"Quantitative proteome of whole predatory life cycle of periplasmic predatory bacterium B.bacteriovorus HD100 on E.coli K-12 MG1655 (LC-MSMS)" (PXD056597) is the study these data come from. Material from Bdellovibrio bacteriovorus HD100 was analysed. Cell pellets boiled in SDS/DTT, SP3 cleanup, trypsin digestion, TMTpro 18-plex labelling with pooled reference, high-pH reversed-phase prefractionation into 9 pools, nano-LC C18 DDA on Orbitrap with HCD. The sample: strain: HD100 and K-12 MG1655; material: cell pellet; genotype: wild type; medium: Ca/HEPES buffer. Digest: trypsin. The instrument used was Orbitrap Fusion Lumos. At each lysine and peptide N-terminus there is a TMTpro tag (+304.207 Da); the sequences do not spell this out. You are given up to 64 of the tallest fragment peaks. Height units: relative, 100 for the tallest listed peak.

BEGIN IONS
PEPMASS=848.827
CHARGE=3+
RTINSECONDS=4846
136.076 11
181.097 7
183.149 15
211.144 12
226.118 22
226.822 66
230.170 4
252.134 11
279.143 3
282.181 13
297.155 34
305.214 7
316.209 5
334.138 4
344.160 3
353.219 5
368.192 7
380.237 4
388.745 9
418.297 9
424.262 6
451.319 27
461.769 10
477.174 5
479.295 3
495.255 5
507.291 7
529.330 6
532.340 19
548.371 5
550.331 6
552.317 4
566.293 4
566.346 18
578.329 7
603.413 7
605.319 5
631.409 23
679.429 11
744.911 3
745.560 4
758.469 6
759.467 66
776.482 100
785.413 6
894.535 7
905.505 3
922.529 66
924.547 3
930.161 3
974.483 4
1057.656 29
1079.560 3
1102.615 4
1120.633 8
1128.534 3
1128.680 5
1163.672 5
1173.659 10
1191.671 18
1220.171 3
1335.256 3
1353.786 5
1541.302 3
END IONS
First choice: LNVQYPTAPQAPLAPLDK
Estimated confidence: 99%
Alternatives: none
Mods: only the fixed ones | Matched intensity: 76% | Bonds covered: 13 of 17 | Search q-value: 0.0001 | Protein match: Membrane protein (Bd1578, Q6MMP8) | Organism: Bdellovibrio bacteriovorus | Stretches of unproven order: P6-T7, P9-A11, P12-L13
Ion assignments: y1+ 451.319, y2+ 566.346, y3+ 679.429, y4+ 776.482, y4++ 388.745, y5++ 424.262, y7+ 1057.656, y7++ 529.330, b1+ 418.297, b2+ 532.340, b3+ 631.409, b4+ 759.467, b5+ 922.529, b7+ 1120.633, b8+ 1191.671, y4-H2O+ 758.469, b5-NH3+ 905.505, b7-H2O+ 1102.615, b8-H2O+ 1173.659, a3+ 603.413, a5+ 894.535, a8+ 1163.672, int PL-CO 183.149, int PL 211.144, int PQ 226.118, int APL 282.181, int APQ 297.155, int APLA 353.219, int APQA 368.192, int PTAPQ 495.255, int PQAPL 507.291, int PTAPQA 566.293, int PQAPLA 578.329, imm Y 136.076, intact tag 305.214